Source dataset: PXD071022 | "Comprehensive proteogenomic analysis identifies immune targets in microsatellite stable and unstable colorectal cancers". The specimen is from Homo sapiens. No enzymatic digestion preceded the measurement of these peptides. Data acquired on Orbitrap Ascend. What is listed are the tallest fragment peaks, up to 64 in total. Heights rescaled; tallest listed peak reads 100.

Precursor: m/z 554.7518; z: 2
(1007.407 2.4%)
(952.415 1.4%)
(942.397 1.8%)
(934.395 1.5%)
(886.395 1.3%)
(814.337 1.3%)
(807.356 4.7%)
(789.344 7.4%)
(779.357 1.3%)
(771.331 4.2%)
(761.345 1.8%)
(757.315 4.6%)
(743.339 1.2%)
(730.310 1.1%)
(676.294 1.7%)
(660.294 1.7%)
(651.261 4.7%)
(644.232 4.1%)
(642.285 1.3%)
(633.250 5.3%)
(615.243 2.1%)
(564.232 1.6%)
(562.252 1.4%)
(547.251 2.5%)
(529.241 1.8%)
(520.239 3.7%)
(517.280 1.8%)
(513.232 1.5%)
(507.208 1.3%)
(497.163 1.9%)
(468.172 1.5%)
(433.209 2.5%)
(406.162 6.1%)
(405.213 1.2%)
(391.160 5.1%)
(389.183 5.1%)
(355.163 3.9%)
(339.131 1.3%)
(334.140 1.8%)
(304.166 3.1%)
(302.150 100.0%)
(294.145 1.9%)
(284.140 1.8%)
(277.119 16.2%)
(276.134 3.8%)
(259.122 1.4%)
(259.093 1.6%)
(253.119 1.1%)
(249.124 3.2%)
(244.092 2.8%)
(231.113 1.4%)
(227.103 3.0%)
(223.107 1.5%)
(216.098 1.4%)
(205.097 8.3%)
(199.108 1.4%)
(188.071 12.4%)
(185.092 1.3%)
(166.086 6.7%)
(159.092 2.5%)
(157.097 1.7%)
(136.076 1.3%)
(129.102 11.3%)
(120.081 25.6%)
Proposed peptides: {"ADFVENVEW": "95%"}
Modifications: none; Calculated mass: 1107.4873 Da; Intensity explained: 16%; Source protein: Neuronal acetylcholine receptor subunit alpha-10 (CHRNA10, Q9GZZ6); Neutral mass: 1107.489 Da
Matched peaks: imm F 120.081, imm W 159.092, y1 205.097, b3 334.140, a4 405.213, b4 433.209, y4-H2O 529.241, y4 547.251, b5 562.252, b6 676.294, b8-H2O 886.395